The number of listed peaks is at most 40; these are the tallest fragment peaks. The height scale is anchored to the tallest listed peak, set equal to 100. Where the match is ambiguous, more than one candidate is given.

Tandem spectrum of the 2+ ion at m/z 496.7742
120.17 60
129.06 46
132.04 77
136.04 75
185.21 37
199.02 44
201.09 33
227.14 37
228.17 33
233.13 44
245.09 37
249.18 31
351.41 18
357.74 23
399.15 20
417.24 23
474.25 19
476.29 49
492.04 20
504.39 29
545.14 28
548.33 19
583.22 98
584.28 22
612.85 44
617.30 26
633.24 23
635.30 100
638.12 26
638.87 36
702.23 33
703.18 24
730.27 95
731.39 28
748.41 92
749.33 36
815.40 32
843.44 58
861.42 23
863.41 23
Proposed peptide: EDLSRFIL
Chance of being right: 99%
Calculated mass: 991.5338 Da | Error: +0.0 ppm | Share of listed intensity explained: 46% | Cleavages seen: 6 of 7 | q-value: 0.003
Explained peaks:
132.04  y1
245.09  y2
548.33  y4
635.30  y5
748.41  y6
863.41  y7
861.42  b7
227.14  y2-H2O
617.30  y5-H2O
583.22  b5-H2O
730.27  b6-H2O
120.17  immonium F
584.28  b5-H2O 13C
749.33  y6 13C

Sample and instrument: The peptides result from digestion with trypsin. The spectra come from Orbitrap Fusion, and fragmentation was by HCD. Fragment m/z values are accurate only to about 0.5.